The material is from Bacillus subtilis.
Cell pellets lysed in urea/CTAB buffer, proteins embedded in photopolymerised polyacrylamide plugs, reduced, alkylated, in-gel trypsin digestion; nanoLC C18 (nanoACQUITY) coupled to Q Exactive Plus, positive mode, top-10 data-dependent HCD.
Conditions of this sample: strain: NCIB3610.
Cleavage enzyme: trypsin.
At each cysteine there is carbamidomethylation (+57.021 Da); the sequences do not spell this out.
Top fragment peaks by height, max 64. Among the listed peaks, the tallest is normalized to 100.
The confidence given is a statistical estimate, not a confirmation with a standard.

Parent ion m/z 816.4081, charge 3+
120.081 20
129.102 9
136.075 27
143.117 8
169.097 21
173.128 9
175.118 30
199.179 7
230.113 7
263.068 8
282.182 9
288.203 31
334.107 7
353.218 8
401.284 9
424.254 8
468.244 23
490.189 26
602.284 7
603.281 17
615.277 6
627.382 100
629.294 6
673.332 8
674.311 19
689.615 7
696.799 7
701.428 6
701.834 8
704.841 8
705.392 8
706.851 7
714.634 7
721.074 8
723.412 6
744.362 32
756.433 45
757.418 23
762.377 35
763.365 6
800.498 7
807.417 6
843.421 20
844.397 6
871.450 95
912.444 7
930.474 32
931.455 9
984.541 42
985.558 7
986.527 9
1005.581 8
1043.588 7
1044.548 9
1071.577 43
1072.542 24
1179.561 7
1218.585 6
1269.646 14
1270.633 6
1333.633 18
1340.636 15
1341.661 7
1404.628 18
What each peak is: 175.118: y1 | 288.203: y2 | 401.284: y3 | 627.382: y5 | 756.433: y6 | 871.450: y7 | 984.541: y8 | 1071.577: y9 | 1218.585: y10 | 1333.633: y11 | 843.421: y15 2+ | 230.113: b2 | 762.377: b8 | 930.474: b10 | 1072.542: y20-NH3 2+ | 490.189: b5-NH3 | 602.284: b6-H2O | 603.281: b6-NH3 | 673.332: b7-H2O | 674.311: b7-NH3 | 744.362: b8-H2O | 912.444: b10-H2O | 169.097: int(AP) | 263.068: int(DM[Oxidation]) | 282.182: int(PAL) | 334.107: int(ADM[Oxidation]) | 353.218: int(IAAP) | 468.244: int(PALAD) | 615.277: int(PALADM[Oxidation]) | 136.075: imm. Y
Peptide: QTGYGIAAPALADM[Oxidation]SLDEPEIIR (99%)
Mods: oxidation on M14 | Molecular formula: C106H171N27O37S | Precursor error: -1.0 ppm | Bonds covered: 13 of 22 | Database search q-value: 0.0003 | Protein: Stage IV sporulation protein A (spoIVA, P35149) | Residues: 362-384 | Species: Bacillus subtilis